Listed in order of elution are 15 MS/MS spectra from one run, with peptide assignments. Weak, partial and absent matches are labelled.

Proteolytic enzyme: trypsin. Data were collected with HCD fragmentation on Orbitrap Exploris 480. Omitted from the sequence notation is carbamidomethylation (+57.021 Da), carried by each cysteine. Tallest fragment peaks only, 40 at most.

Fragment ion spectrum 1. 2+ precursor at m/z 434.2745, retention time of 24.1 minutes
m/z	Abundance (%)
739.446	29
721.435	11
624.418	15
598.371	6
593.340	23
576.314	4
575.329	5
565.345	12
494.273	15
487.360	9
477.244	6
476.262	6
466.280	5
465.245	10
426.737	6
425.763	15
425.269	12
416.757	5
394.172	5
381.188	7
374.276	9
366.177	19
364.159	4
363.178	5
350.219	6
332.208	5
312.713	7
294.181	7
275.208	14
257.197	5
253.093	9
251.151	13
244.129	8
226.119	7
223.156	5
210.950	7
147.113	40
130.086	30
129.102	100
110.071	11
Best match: KDHLVKK
Match confidence: 99%
Alternatives: none in contention
Mods: none
Error: +0.8 ppm
Explained intensity: 92%
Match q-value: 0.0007
Organism: Dehalobacter restrictus
Stretches of unproven order: none
Explained peaks: {"y1": 147.113, "y2": 275.208, "y3": 374.276, "y4": 487.360, "y5": 624.418, "y5++": 312.713, "y6": 739.446, "b2": 244.129, "b3": 381.188, "b4": 494.273, "b5": 593.340, "b6": 721.435, "y1-H2O": 129.102, "y1-NH3": 130.086, "y2-H2O": 257.197, "b2-H2O": 226.119, "b3-H2O": 363.178, "b3-NH3": 364.159, "b4-H2O": 476.262, "b4-NH3": 477.244, "b5-H2O": 575.329, "b5-NH3": 576.314, "a4": 466.280, "a5": 565.345, "parent-H2O++": 425.269, "parent-NH3++": 425.763, "internal HL-CO": 223.156, "internal HL": 251.151, "internal DH": 253.093, "internal HLV": 350.219, "internal DHL": 366.177, "internal DHLV": 465.245, "imm. H": 110.071}

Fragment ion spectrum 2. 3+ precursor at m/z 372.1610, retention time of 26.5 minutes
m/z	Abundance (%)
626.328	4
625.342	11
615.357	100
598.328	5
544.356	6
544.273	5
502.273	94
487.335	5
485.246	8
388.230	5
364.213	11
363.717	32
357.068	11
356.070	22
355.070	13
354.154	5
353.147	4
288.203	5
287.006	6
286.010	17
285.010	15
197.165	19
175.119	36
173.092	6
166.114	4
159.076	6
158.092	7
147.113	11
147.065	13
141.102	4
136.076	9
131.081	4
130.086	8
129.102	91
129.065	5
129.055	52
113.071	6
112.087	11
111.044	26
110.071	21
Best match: TGAGMM[+15.9949]DCKK
Match confidence: 35%
Alternatives: TGAGM[+15.9949]MDCKK (confidence 25%)
Explained peaks for the first candidate: {"y1": 147.113, "b2": 159.076, "y1-H2O": 129.102, "y1-NH3": 130.086, "a2": 131.081}

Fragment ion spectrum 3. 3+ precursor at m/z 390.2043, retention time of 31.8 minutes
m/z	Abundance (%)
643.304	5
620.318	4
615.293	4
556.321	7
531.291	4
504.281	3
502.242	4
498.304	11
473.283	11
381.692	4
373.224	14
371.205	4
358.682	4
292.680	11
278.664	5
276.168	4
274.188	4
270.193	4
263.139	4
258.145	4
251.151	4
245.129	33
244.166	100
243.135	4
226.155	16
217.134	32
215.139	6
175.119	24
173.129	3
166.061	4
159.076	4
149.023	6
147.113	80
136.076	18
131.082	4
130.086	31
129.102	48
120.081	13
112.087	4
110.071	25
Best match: none found

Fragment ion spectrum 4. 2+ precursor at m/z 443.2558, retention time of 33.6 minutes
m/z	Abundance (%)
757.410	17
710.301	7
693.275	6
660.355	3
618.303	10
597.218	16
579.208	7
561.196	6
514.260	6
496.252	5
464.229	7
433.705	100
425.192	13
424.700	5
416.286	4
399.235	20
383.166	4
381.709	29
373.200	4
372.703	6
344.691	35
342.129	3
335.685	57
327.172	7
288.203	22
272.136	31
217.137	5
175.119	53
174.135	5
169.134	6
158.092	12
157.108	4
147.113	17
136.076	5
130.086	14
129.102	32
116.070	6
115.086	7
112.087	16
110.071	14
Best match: KPEDIGVK
Match confidence: 90%
Alternatives: none in contention
Mods: none
Error: +0.4 ppm
Explained intensity: 14%
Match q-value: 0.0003
Stretches of unproven order: E3-D4, I5-V7
Explained peaks: {"y1": 147.113, "y4": 416.286, "y6": 660.355, "y7": 757.410, "y1-H2O": 129.102, "y1-NH3": 130.086}

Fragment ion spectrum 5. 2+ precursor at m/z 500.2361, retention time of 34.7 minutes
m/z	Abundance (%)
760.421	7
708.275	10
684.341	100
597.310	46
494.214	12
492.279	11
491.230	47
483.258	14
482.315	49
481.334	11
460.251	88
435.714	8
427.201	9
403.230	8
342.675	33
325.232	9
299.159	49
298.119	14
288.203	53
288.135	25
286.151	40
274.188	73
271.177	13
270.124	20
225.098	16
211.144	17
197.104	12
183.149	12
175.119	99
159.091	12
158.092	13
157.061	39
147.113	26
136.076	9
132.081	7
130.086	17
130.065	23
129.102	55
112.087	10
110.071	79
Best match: EWSHGEVR
Match confidence: 99%
Alternatives: none in contention
Mods: none
Error: +0.7 ppm
Explained intensity: 63%
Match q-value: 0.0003
Stretches of unproven order: none
Explained peaks: {"y1": 175.119, "y2": 274.188, "y3": 403.230, "y4": 460.251, "y5": 597.310, "y5++": 299.159, "y6": 684.341, "y6++": 342.675, "y7++": 435.714, "y1-NH3": 158.092, "y7-NH3++": 427.201, "b2-H2O": 298.119, "b6-H2O": 708.275, "a2": 288.135, "parent-H2O++": 491.230, "internal SH-CO": 197.104, "internal SH": 225.098, "imm. H": 110.071, "imm. R-NH3": 112.087, "imm. W": 159.091}

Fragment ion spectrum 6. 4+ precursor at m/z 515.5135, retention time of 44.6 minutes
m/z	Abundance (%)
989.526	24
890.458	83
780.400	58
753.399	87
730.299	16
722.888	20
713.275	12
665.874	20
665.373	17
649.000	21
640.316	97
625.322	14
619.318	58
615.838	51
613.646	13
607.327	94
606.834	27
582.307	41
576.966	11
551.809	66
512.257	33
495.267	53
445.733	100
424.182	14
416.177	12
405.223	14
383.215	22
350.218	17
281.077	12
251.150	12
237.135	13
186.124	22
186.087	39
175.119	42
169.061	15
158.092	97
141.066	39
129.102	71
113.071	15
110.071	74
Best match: NAEGKDDVQLVHIQEAHR
Match confidence: 99%
Alternatives: none in contention
Mods: none
Error: +0.3 ppm
Explained intensity: 84%
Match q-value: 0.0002
Stretches of unproven order: G4-K5, A16-H17
Explained peaks: {"y1": 175.119, "y3": 383.215, "y4": 512.257, "y5": 640.316, "y6": 753.399, "y7": 890.458, "y7++": 445.733, "y8": 989.526, "y8++": 495.267, "y9++": 551.809, "y10++": 615.838, "y11++": 665.373, "y12++": 722.888, "y13++": 780.400, "y15+++": 582.307, "y16+++": 625.322, "y17+++": 649.000, "b2": 186.087, "b7": 730.299, "y10-H2O++": 606.834, "y10-NH3++": 607.327, "b2-NH3": 169.061, "b7-NH3": 713.275, "a2": 158.092, "internal GK": 186.124, "internal VH": 237.135, "internal HI": 251.150, "internal LVH": 350.218, "internal GKDD": 416.177, "imm. H": 110.071, "y11++ M+1": 665.874}

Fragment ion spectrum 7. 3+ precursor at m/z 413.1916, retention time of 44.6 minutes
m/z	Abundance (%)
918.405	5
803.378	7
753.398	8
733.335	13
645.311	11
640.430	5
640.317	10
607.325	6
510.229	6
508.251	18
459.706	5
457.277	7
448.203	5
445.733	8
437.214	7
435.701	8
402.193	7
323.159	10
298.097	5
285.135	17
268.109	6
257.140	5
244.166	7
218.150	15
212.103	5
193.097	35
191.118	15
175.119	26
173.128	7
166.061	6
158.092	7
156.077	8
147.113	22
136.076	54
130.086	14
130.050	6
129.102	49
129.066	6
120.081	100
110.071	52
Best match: FATDGTHAFDR
Match confidence: 99%
Alternatives: none in contention
Mods: none
Error: +0.5 ppm
Explained intensity: 45%
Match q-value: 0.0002
Stretches of unproven order: F1-A2, G5-T6, F9-D10
Explained peaks: {"y1": 175.119, "y3": 437.214, "y4": 508.251, "y5": 645.311, "y5++": 323.159, "y7": 803.378, "y7++": 402.193, "y8": 918.405, "y8++": 459.706, "y9++": 510.229, "y1-NH3": 158.092, "a2": 191.118, "imm. H": 110.071, "imm. F": 120.081}

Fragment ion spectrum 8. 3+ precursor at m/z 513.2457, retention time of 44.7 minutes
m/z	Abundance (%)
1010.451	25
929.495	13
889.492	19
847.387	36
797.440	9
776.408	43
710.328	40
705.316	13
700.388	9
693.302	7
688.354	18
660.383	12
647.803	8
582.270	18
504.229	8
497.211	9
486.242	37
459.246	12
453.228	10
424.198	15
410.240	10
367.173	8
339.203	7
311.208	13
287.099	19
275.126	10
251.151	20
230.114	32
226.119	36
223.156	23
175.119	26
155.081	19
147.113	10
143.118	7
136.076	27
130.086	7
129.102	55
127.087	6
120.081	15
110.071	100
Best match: KDGNIYHQEFMR
Match confidence: 99%
Alternatives: none in contention
Mods: none
Error: +0.6 ppm
Explained intensity: 50%
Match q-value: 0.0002
Stretches of unproven order: G3-I5, F10-M11
Explained peaks: {"y1": 175.119, "y3": 453.228, "y4": 582.270, "y5": 710.328, "y6": 847.387, "y6++": 424.198, "y7": 1010.451, "y10++": 647.803, "y11++": 705.316, "y5-NH3": 693.302, "y7-NH3++": 497.211, "b2-H2O": 226.119, "internal DGN": 287.099, "imm. H": 110.071, "imm. F": 120.081, "imm. Y": 136.076}

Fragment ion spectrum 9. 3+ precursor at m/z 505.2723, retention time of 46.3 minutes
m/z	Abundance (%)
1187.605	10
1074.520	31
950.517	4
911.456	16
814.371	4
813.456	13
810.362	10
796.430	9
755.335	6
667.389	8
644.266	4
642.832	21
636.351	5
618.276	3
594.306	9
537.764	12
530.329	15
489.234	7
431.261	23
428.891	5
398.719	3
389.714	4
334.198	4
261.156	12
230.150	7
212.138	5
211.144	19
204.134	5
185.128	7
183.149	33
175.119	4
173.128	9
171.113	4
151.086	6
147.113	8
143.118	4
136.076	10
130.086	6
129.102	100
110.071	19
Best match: KTPLYDEHVGLGGK
Match confidence: 99%
Alternatives: none in contention
Mods: none
Error: +0.9 ppm
Explained intensity: 86%
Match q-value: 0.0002
Stretches of unproven order: K1-T2, G10-L11
Explained peaks: {"y1": 147.113, "y2": 204.134, "y3": 261.156, "y5": 431.261, "y6": 530.329, "y7": 667.389, "y7++": 334.198, "y8": 796.430, "y8++": 398.719, "y9": 911.456, "y10": 1074.520, "y10++": 537.764, "y11": 1187.605, "y11++": 594.306, "y12++": 642.832, "y12+++": 428.891, "b2": 230.150, "y1-H2O": 129.102, "y1-NH3": 130.086, "y8-H2O++": 389.714, "b2-H2O": 212.138, "internal GL-CO": 143.118, "internal GL": 171.113, "internal PL-CO": 183.149, "internal PL": 211.144, "internal PLYD": 489.234, "internal PLYDE": 618.276, "internal PLYDEH": 755.335, "imm. H": 110.071, "imm. Y": 136.076}

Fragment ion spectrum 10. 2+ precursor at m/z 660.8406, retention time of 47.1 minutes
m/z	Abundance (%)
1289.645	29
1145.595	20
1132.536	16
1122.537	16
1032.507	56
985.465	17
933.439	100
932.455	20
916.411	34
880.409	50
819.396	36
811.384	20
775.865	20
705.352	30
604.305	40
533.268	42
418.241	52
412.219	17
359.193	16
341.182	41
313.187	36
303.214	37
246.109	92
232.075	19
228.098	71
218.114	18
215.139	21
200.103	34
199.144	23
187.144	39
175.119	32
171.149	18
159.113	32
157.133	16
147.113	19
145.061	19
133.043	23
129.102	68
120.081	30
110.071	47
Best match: VVLEPMNPHER
Match confidence: 90%
Alternatives: none in contention
Mods: none
Error: +0.8 ppm
Explained intensity: 14%
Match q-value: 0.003
Stretches of unproven order: L3-E4, P5-E10
Explained peaks: {"y1": 175.119, "y7": 880.409, "y9": 1122.537, "b2": 199.144, "a2": 171.149, "imm. H": 110.071}

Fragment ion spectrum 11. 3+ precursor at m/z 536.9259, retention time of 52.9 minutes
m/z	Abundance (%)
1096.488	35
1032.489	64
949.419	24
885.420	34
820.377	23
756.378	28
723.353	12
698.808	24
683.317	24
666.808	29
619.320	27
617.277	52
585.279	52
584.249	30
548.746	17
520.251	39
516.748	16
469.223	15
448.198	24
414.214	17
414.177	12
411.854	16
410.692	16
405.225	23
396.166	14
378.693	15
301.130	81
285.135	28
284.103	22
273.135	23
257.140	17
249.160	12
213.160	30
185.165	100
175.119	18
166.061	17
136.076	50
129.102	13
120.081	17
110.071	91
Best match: VLYHFEHVDM[+15.9949]FR
Match confidence: 99%
Alternatives: none in contention
Mods: oxidation on M10
Error: +0.2 ppm
Explained intensity: 94%
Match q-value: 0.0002
Stretches of unproven order: V1-L2, M10-F11
Explained peaks: {"y1": 175.119, "y3": 469.223, "y4": 584.249, "y5": 683.317, "y6": 820.377, "y6++": 410.692, "y7": 949.419, "y8": 1096.488, "y8++": 548.746, "y9++": 617.277, "y9+++": 411.854, "y10++": 698.808, "b2": 213.160, "y3-CH4SO": 405.225, "y4-CH4SO": 520.251, "y5-CH4SO": 619.320, "y6-CH4SO": 756.378, "y6-CH4SO++": 378.693, "y7-CH4SO": 885.420, "y8-CH4SO": 1032.489, "y8-CH4SO++": 516.748, "y9-CH4SO++": 585.279, "y10-CH4SO++": 666.808, "a2": 185.165, "internal HF-CO": 257.140, "internal YH-CO": 273.135, "internal HF": 285.135, "internal YH": 301.130, "internal HFE-H2O": 396.166, "internal HFE": 414.177, "internal LYH": 414.214, "internal YHF": 448.198, "imm. H": 110.071, "imm. F": 120.081, "imm. Y": 136.076}

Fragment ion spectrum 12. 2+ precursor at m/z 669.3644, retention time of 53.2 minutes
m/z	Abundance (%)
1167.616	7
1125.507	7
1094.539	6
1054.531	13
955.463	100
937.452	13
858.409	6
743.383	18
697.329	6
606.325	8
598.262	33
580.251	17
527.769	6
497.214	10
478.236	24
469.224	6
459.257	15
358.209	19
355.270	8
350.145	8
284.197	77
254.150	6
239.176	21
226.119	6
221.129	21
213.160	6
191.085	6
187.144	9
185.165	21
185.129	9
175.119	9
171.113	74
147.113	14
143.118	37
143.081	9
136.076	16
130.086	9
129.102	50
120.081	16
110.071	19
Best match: VALVPDHFTPNK
Match confidence: 99%
Alternatives: none in contention
Mods: none
Error: +0.2 ppm
Explained intensity: 80%
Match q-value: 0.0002
Stretches of unproven order: V1-A2, P10-N11
Explained peaks: {"y1": 147.113, "y3": 358.209, "y4": 459.257, "y5": 606.325, "y6": 743.383, "y7": 858.409, "y8": 955.463, "y8++": 478.236, "y9": 1054.531, "y9++": 527.769, "y10": 1167.616, "b2": 171.113, "b3": 284.197, "y1-H2O": 129.102, "y1-NH3": 130.086, "y8-H2O": 937.452, "a2": 143.118, "internal AL": 185.129, "internal LV-CO": 185.165, "internal LV": 213.160, "internal PDH": 350.145, "internal PDHF": 497.214, "internal PDHFT": 598.262, "imm. H": 110.071, "imm. F": 120.081}

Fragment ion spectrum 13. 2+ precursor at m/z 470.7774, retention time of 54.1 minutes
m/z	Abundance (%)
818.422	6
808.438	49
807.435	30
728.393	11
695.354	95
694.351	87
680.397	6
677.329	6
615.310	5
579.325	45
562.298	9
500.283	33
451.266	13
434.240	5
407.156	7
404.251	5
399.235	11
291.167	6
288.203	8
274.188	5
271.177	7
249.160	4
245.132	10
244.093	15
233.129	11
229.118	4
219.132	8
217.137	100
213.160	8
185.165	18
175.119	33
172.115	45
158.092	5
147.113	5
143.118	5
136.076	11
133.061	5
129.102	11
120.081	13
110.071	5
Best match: VLLDPEVR
Match confidence: 98%
Alternatives: none in contention
Mods: none
Error: +1.4 ppm
Explained intensity: 15%
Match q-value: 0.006
Stretches of unproven order: V1-L2, P5-E6
Explained peaks: {"y1": 175.119, "y2": 274.188, "y4": 500.283, "y5": 615.310, "y6": 728.393, "b2": 213.160, "y1-NH3": 158.092, "a2": 185.165}
Apparently also in the isolation window: MLDQYLR/2 at m/z 469.74, with b2 245.132, y2 288.203, y3 451.266, y4 579.325, y5 694.351, y6 807.435

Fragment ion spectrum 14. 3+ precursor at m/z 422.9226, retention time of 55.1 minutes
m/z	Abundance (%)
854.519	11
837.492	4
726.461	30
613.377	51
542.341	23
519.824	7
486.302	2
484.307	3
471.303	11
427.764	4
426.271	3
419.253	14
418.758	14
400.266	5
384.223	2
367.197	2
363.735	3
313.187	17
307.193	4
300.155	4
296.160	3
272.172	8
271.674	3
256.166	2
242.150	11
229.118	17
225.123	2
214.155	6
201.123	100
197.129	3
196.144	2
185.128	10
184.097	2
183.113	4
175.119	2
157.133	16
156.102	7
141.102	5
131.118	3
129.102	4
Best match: DIALQIAAAKPR
Match confidence: 99%
Alternatives: none in contention
Mods: none
Error: +0.3 ppm
Explained intensity: 88%
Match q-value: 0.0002
Stretches of unproven order: D1-I2
Explained peaks: {"y1": 175.119, "y2": 272.172, "y3": 400.266, "y4": 471.303, "y5": 542.341, "y5++": 271.674, "y6": 613.377, "y6++": 307.193, "y7": 726.461, "y7++": 363.735, "y8": 854.519, "y8++": 427.764, "y9++": 484.307, "y10++": 519.824, "b2": 229.118, "b3": 300.155, "y8-NH3": 837.492, "y8-NH3++": 419.253, "a2": 201.123, "internal IA-CO": 157.133, "internal IA": 185.128, "internal LQ-CO": 214.155, "internal LQ": 242.150, "internal IAA": 256.166, "internal ALQ": 313.187, "internal QIAA": 384.223, "internal IALQ": 426.271}

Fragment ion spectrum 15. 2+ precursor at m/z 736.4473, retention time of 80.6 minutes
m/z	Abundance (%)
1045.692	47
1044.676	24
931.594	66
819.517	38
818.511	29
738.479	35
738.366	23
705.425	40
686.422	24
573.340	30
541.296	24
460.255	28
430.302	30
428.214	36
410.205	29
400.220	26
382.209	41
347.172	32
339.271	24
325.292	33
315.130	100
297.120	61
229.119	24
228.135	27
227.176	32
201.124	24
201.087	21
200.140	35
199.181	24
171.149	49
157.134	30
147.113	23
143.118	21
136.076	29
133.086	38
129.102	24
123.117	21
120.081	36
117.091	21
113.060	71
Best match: EANILLIFQALVK
Match confidence: 99%
Alternatives: none in contention
Mods: none
Error: -0.6 ppm
Explained intensity: 46%
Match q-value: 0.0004
Stretches of unproven order: E1-A2, F8-Q9, A10-V12
Explained peaks: {"y1": 147.113, "y4": 430.302, "y6": 705.425, "y7": 818.511, "y8": 931.594, "y9": 1044.676, "b2": 201.087, "b3": 315.130, "b4": 428.214, "b5": 541.296, "y1-H2O": 129.102, "b3-H2O": 297.120, "b4-H2O": 410.205, "a4": 400.220, "internal FQA": 347.172, "internal IFQA": 460.255, "imm. F": 120.081}